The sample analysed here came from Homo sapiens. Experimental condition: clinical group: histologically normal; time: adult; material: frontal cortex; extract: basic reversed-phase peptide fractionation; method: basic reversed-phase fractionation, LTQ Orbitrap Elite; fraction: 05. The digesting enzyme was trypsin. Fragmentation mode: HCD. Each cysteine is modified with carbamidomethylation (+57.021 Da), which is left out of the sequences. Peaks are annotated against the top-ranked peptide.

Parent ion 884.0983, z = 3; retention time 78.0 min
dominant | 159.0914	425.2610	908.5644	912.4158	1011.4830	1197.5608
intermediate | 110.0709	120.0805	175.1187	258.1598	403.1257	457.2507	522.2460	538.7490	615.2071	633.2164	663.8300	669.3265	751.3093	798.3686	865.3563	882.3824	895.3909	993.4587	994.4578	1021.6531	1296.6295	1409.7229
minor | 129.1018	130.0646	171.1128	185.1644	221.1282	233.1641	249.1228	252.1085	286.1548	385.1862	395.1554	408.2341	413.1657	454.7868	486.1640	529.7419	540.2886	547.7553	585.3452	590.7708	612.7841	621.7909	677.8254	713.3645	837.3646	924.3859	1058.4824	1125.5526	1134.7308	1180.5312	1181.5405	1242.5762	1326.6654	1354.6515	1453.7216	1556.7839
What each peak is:
175.1187,y1+ +R
425.2610,y3+ +HL
540.2886,y4+ +D
669.3265,y5+ +E
798.3686,y6+ +E
912.4158,y7+ +N
1011.4830,y8+ +V
1197.5608,y9+ +W
1296.6295,y10+ +V
1409.7229,y11+ +L
1556.7839,y12+ +F
547.7553,b9++
1354.6515,b11+ +FL
677.8254,b11++
1453.7216,b12+ +V
408.2341,y3-NH3+
895.3909,y7-NH3+
994.4578,y8-NH3+
1180.5312,y9-NH3+
590.7708,y9-NH3++
538.7490,b9-H2O++
1326.6654,a11+
252.1085,int. HN
258.1598,int. VW-CO
286.1548,int. VW
110.0709,H immonium
120.0805,F immonium
159.0914,W immonium
1181.5405,y9-NH3+ 13C
Call: (ac)-GIWHNDNKSFLVWVNEEDHLR (90%) / GIWHNDNK(ac)SFLVWVNEEDHLR (10%)
Modifications: acetylation on the N-terminus; Chemical formula: C120H172N34O35; Error: +0.2 ppm; Backbone bonds with an ion: 11 of 20; Source protein: Creatine kinase M-type (CKM, P06732); Protein's organism: Homo sapiens; Neutral mass: 2649.273 Da; Residues whose order the peaks leave open: G1-S9, H19-L20